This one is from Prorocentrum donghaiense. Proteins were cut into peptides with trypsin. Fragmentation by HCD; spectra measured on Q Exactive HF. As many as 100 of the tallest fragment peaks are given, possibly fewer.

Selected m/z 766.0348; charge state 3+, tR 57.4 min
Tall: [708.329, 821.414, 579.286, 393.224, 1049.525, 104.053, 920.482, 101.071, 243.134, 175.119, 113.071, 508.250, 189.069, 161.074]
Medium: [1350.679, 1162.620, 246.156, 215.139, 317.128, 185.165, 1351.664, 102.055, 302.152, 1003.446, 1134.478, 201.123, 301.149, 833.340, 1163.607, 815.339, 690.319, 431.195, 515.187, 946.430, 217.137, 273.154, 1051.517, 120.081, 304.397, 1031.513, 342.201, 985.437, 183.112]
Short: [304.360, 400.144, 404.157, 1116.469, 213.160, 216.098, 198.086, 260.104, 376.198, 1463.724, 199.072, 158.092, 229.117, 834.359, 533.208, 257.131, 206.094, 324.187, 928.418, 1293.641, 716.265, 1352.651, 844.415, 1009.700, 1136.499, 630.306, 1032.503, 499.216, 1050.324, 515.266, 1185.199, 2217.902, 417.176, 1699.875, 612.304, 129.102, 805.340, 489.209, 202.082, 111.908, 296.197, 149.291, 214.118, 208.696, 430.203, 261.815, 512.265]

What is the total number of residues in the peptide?
22 amino acid residues.

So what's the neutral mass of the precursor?
2295.083 Da [(m/z − 1.00728) × 3].

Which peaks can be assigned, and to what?
175.119 is y_1 +R, 246.156 is y_2 +A, 393.224 is y_3 +F, 508.250 is y_4 +D, 579.286 is y_5 +A, 708.329 is y_6 +E, 821.414 is y_7 +I, 920.482 is y_8 +V, 1049.525 is y_9 +E, 1162.620 is y_10 +I, 1293.641 is y_11 +M, 1350.679 is y_12 +G, 189.069 is b_2 +GM, 317.128 is b_3 +Q, 404.157 is b_4 +S, 833.340 is b_9, 946.430 is b_10 +I, 1003.446 is b_11 +G, 1134.478 is b_12 +M, 158.092 is y_1-NH3, 376.198 is y_3-NH3, 690.319 is y_6-H2O, 1031.513 is y_9-H2O, 1032.503 is y_9-NH3, 515.187 is b_5-H2O, 716.265 is b_8-H2O, 815.339 is b_9-H2O, 928.418 is b_10-H2O, 985.437 is b_11-H2O, 1116.469 is b_12-H2O, 161.074 is a_2, 185.165 is int VI-CO, 198.086 is int QS-H2O, 201.123 is int EV-CO, 202.082 is int SGG, 213.160 is int VI, 214.118 is int GGV, 215.139 is int IE-CO, 216.098 is int QS, 229.117 is int EV, 243.134 is int IE, 260.104 is int MQ, 301.149 is int SGGV, 302.152 is int IGM, 342.201 is int IEV, 431.195 is int GMIE, 101.071 is imm. Q, 102.055 is imm. E, 104.053 is imm. M, 120.081 is imm. F

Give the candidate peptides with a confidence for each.
- GMQSESGGVIGMIEVIEADFAR (confidence 99%)

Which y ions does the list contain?
y1, y2, y3, y4, y5, y6, y7, y8, y9, y10, y11 and y12.

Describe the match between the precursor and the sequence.
Compared with the calculated m/z (766.0364), the error amounts to -2.2 ppm.

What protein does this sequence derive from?
Tubulin-specific chaperone A (PCOR1329_LOCUS4157, A0ABN9PLZ8, Prorocentrum cordatum), residues 29 to 50.